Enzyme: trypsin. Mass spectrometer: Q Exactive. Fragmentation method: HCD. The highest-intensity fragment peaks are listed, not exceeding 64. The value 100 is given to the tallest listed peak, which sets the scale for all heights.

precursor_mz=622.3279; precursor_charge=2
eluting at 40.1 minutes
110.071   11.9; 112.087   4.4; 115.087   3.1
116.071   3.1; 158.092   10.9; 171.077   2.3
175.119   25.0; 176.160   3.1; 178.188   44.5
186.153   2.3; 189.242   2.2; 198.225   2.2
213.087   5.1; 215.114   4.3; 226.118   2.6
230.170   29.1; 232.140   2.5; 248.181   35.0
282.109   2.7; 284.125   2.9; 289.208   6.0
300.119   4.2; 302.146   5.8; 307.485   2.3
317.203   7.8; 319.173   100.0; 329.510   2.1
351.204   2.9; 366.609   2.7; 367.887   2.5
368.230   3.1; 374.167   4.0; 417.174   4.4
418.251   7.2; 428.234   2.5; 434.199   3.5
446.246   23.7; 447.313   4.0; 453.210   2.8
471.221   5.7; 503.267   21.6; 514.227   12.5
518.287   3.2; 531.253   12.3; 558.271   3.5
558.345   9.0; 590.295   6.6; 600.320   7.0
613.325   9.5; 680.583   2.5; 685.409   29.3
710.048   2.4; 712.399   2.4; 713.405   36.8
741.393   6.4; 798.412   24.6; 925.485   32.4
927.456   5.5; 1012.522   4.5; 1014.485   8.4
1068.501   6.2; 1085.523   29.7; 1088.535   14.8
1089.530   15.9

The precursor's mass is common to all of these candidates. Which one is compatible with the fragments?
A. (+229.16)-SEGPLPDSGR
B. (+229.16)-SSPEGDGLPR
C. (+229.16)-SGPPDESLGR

The answer is A.

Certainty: 0.99
Fragment matches: y1 175.119, y2 232.140, y3 319.173, y4 434.199, y5 531.253, y7 741.393, y8 798.412, y9 927.456, b1 317.203, b2 446.246, b3 503.267, b4 600.320, b5 713.405, b7 925.485, b8 1012.522, y1-NH3 158.092, y2-NH3 215.114, y3-NH3 302.146, y4-NH3 417.174, y5-NH3 514.227, b2-H2O 428.234, a1 289.208, a2 418.251, a5 685.409, prec-H2O²⁺ 613.325, internal PD 213.087, internal PDS-H2O 282.109, internal EGP 284.125, internal PDS 300.119, imm R-NH3 112.087, intact tag 230.170